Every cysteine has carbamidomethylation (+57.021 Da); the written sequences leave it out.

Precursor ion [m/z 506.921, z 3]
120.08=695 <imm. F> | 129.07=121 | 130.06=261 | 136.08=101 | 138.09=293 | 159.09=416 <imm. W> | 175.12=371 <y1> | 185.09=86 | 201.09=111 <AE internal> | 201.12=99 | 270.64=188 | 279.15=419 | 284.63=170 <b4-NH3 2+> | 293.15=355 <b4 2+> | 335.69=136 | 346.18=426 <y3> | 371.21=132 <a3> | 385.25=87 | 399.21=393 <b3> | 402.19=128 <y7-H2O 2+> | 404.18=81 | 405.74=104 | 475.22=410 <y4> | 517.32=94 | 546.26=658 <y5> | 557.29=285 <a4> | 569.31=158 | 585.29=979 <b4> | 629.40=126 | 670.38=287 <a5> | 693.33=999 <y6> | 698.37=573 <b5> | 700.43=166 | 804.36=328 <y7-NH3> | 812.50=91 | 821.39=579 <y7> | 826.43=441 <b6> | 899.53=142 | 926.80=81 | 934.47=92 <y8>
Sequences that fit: {"RNQWIQFAEGNR": "very strong"}
PTMs: none
Chemical formula: C66H99N23O19
Calculated monoisotopic mass: 1517.7488 Da
Share of listed intensity explained: 76%
Species: Nitrososphaera viennensis
Measured neutral mass: 1517.741 Da

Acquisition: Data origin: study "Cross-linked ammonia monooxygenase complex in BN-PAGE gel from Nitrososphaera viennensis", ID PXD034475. The biological source of the sample is Nitrososphaera viennensis EN76. The sample: strain: EN76; material: membrane protein complex (ammonia monooxygenase band); treatment: DSSO cross-linking; medium: freshwater medium with ammonium chloride and pyruvate, continuous culture; extract: DDM membrane extract, BN-PAGE band 7. Peptides were produced with trypsin as the protease. Mass spectrometer: Q Exactive HF. Fragmentation method: HCD.